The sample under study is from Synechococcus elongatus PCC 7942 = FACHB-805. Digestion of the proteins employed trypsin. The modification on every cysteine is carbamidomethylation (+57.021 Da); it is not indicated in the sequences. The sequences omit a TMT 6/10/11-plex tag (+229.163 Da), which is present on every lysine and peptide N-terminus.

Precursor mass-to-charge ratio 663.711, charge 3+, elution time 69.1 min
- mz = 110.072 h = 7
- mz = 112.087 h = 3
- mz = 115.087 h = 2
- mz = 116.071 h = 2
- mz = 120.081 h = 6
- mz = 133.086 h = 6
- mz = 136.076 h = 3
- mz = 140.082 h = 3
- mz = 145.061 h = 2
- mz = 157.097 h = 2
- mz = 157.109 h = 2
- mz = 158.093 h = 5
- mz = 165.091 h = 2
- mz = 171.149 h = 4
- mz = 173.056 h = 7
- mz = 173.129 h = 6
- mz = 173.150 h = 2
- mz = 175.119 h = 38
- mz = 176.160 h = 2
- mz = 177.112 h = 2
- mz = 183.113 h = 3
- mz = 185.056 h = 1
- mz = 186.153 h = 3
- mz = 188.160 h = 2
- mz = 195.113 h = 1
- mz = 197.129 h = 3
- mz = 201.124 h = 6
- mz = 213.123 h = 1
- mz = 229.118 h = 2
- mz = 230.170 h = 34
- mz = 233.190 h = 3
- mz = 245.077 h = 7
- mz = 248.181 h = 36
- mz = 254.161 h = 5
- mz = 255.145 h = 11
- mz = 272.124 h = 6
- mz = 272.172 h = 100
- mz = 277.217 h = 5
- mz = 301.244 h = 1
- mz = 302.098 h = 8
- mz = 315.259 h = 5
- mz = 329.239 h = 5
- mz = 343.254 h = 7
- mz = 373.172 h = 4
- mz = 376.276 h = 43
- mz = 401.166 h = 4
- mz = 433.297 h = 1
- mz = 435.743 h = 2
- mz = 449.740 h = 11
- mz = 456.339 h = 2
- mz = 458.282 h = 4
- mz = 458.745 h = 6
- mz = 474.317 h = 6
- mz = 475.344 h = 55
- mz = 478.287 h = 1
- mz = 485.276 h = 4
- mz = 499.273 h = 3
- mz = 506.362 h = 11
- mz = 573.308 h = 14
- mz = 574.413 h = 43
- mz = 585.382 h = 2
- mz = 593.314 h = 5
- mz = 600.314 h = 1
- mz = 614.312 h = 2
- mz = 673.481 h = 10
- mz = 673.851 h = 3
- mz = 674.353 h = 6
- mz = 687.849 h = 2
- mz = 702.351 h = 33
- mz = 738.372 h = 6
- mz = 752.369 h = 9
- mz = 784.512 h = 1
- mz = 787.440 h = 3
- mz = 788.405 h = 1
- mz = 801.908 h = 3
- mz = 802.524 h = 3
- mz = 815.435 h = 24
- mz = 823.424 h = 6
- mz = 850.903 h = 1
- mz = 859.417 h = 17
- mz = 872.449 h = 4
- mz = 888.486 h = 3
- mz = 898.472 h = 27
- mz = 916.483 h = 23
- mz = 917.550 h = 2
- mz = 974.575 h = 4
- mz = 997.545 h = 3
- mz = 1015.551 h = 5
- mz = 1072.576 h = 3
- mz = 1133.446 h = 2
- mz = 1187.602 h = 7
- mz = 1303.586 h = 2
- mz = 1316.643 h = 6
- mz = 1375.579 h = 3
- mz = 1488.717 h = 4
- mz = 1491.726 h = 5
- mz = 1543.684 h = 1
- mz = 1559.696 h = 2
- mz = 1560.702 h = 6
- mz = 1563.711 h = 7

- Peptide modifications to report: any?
  No, nothing to report.

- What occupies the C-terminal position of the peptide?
  That is lysine (K).

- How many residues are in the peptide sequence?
  14 residues long.

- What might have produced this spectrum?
  VEDELTVGDEVVVK
Posterior probability: 99%

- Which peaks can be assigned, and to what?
  475.344	y2
376.276	y1
574.413	y3
230.170	cleaved tag
702.351	b4
898.472	b6-H2O
815.435	b5
916.483	b6
573.308	b3
673.481	y4
302.098	GDE internal
1187.602	b9
1316.643	b10
674.353	a4
272.124	VGD internal
329.239	b1
1015.551	b7
974.575	y7
373.172	TVGD internal
458.282	b2
401.166	VGDE internal
787.440	a5
1072.576	b8
888.486	a6
997.545	b7-H2O
802.524	y5
917.550	y6
784.512	y5-H2O
301.244	a1